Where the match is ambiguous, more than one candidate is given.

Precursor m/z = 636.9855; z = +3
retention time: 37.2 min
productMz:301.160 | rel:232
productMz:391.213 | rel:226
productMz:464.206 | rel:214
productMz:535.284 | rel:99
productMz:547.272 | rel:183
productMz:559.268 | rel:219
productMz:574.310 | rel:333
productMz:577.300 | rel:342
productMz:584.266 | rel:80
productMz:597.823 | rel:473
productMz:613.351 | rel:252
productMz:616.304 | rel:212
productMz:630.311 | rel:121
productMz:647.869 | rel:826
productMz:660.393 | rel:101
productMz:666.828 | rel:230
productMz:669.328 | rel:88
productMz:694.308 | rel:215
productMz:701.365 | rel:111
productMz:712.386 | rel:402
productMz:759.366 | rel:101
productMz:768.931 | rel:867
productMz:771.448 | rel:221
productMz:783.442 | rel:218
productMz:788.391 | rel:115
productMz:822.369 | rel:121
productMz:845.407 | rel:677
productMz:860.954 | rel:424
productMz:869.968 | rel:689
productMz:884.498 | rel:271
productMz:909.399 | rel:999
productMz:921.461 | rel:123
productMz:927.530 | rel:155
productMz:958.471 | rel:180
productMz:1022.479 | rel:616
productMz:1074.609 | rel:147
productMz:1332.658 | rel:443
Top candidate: SVNYLPNVLSQM[Oxidation]EAEAK
Confidence in the match: almost certain, 99%
Alternative assignments: n/a
PTMs: oxidation on M12 | Formula: C82H133N21O29S | Monoisotopic mass: 1907.9299 Da | Matched intensity: 30% | Backbone bonds with an ion: 7 of 16 | Precursor neutral mass: 1907.935 Da
Interpreted peaks: {"547.272": "y5", "577.300": "b5", "630.311": "y6-CH4SO", "666.828": "y12++", "694.308": "y6", "788.391": "b7", "822.369": "y7", "909.399": "y8", "1022.479": "y9", "1332.658": "y12"}

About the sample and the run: The sample under study is from Arabidopsis thaliana. Enzyme: trypsin. Data acquired on Q Exactive.